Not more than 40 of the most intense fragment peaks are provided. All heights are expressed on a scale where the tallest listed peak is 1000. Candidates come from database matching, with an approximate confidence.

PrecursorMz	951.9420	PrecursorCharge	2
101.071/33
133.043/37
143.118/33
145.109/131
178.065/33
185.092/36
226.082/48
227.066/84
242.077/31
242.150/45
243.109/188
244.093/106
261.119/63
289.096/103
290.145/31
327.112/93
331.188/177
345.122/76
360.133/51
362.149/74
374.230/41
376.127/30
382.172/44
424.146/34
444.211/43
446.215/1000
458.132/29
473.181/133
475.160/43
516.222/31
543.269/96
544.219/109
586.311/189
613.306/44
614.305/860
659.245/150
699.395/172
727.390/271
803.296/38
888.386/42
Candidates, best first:
  (itraq4)-WDPAIPSC(cam)QADSGLQN (fairly high, 85%)
  anything else (very low, 15%)
Theoretical neutral mass: 1901.8700 Da; Explained intensity: 86%; Backbone bonds with an ion: 6 of 15; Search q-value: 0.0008; Taxon: Mus musculus; Neutral mass: 1901.869 Da; Termini: one end was not made by the enzyme
Interpreted peaks:
101.071/33 <imm(Q)>
133.043/37 <imm(C(cam))>
143.118/33 <?>
145.109/131 <intact tag>
178.065/33 <?>
185.092/36 <internal PS>
226.082/48 <?>
227.066/84 <?>
242.077/31 <?>
242.150/45 <internal LQ>
243.109/188 <y2-H2O>
244.093/106 <y2-NH3>
261.119/63 <y2>
289.096/103 <internal C(cam)Q>
290.145/31 <?>
327.112/93 <internal PSC(cam)-H2O>
331.188/177 <b1>
345.122/76 <internal PSC(cam)>
360.133/51 <internal C(cam)QA>
362.149/74 <?>
374.230/41 <?>
376.127/30 <internal SC(cam)Q>
382.172/44 <?>
424.146/34 <?>
444.211/43 <?>
446.215/1000 <b2>
458.132/29 <?>
473.181/133 <internal PSC(cam)Q>
475.160/43 <internal C(cam)QAD>
516.222/31 <?>
543.269/96 <b3>
544.219/109 <internal PSC(cam)QA>
586.311/189 <a4>
613.306/44 <?>
614.305/860 <b4>
659.245/150 <internal PSC(cam)QAD>
699.395/172 <a5>
727.390/271 <b5>
803.296/38 <?>
888.386/42 <?>

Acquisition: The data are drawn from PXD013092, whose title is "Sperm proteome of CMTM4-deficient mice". The sample derives from Mus musculus. The sample: material: sperm; itraq mix: Cmtm4 knockout and wild type. The proteins had been digested by trypsin. Data were collected on Q Exactive.